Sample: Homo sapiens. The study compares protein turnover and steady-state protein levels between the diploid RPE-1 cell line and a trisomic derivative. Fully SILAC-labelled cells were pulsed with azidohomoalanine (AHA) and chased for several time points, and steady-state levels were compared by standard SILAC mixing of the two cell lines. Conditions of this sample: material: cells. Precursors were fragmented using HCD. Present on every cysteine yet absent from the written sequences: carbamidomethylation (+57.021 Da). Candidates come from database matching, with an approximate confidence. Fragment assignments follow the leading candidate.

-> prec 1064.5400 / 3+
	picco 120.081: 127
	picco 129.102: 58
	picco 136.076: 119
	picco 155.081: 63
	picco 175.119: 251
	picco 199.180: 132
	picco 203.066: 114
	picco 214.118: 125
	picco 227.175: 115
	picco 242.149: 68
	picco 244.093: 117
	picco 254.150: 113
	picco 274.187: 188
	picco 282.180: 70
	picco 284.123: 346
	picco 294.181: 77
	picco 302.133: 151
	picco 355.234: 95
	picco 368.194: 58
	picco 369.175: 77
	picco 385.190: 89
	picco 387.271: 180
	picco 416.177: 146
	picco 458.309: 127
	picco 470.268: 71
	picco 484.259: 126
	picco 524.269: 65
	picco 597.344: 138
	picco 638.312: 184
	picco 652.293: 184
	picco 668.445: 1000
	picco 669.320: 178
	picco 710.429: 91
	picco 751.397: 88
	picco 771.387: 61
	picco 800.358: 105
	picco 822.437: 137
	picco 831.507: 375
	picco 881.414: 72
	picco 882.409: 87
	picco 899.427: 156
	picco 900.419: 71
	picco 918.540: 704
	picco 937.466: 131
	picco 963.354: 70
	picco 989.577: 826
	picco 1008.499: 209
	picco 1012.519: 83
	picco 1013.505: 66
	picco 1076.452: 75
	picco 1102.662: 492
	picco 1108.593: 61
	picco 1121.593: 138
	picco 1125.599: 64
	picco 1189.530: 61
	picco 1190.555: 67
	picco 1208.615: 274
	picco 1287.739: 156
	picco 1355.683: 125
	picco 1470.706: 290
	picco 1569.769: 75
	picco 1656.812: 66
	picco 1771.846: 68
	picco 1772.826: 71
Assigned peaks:
imm. Y 136.076
int PG 155.081
y1 175.119
int LL-CO 199.180
int LL 227.175
int QL 242.149
int PGV 254.150
y2 274.187
int PLA 282.180
b3-H2O 284.123
b3 302.133
int VN[Deamidated]PG 369.175
int PGVM 385.190
y3 387.271
y4 458.309
int PGVMV 484.259
int PGVMVL 597.344
y6 668.445
y7 831.507
y8 918.540
y9 989.577
y10 1102.662
y12 1287.739
Possible sequences:
#1 SVN[Deamidated]PGVMVLLGCGALSSTCGQLASYPLALVR, medium
#2 SVNPGVMVLLGCGALSSTCGQLASYPLALVR picked at isotope +1, very low
Either deamidation, or the instrument picked a heavier isotope.
From protein: Mitochondrial adenyl nucleotide antiporter SLC25A24 (SLC25A24, Q6NUK1) | Position in protein: 380-410 | Taxon: Homo sapiens | Precursor neutral mass: 3190.598 Da